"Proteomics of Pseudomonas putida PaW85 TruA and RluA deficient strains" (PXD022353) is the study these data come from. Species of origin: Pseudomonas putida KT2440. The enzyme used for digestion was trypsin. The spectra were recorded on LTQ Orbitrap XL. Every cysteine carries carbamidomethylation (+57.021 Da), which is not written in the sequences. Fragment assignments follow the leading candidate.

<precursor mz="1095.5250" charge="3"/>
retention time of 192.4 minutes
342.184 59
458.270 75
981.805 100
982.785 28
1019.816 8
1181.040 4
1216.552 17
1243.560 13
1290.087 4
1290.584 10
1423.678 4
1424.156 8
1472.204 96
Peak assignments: 458.270: y4, 1181.040: y22++, 1216.552: y23++, 1290.087: y24++, 1423.678: y27++, 1472.204: y28++, 981.805: y28+++, 342.184: b3, 1290.584: y24++ M+1
Match: MPIPGPLFATAEECAGVDQVAGSQERDPSVR
How sure: 0.60
Also possible: n/a